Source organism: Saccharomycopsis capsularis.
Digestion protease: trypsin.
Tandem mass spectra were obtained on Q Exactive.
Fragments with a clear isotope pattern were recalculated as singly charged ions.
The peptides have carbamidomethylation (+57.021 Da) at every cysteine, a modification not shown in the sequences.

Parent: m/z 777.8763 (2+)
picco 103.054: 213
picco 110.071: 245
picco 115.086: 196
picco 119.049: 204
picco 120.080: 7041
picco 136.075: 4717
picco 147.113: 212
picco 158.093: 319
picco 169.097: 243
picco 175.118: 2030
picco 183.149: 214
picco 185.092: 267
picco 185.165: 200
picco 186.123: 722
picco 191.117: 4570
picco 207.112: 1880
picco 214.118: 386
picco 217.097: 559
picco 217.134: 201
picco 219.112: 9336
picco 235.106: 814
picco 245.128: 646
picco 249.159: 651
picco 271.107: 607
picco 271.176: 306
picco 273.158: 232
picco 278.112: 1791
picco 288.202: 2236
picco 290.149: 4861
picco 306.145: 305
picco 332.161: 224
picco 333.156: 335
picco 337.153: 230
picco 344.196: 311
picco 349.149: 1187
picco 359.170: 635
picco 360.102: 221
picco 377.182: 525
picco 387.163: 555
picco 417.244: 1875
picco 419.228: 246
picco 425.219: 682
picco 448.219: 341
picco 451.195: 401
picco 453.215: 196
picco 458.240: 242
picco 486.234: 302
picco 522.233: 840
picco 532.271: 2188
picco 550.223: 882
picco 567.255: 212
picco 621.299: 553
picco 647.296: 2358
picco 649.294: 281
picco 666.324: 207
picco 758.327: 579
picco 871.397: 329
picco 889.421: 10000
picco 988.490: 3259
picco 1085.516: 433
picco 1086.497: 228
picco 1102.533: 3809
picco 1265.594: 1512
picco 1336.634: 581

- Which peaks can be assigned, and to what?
  175.118 y(1) +R, 288.202 y(2) +L, 417.244 y(3) +E, 532.271 y(4) +N(deam), 647.296 y(5) +D, 889.421 y(7) +LE, 988.490 y(8) +V, 1102.533 y(9) +N, 1265.594 y(10) +Y, 1336.634 y(11) +A, 219.112 b(2) +FA, 290.149 b(3) +A, 453.215 b(4) +Y, 567.255 b(5) +N, 666.324 b(6) +V, 158.093 y(1)-NH3, 271.176 y(2)-NH3, 758.327 y(6)-H2O, 486.234 y(8)-NH3++, 1085.516 y(9)-NH3, 550.223 b(5)-NH3, 649.294 b(6)-NH3, 191.117 a(2), 425.219 a(4), 186.123 int(NV-CO), 207.112 int(AY-CO), 214.118 int(NV), 235.106 int(AY), 278.112 int(YN), 306.145 int(AAY), 349.149 int(AYN), 360.102 int(EDN(deam)), 377.182 int(YNV), 448.219 int(AYNV), 120.080 Imm-F, 136.075 Imm-Y

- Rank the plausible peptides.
  FAAYNVLEDN(deam)ELR (99%)

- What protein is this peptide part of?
  Monothiol glutaredoxin-5, mitochondrial (DASC09_056740, A0AAV5QTS2, Saccharomycopsis crataegensis), residues 114 to 126.

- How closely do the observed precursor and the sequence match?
  From the calculated m/z, 777.8754, an error of +1.2 ppm follows.

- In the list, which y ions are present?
  y1, y2, y3, y4, y5, y7, y8, y9, y10 and y11.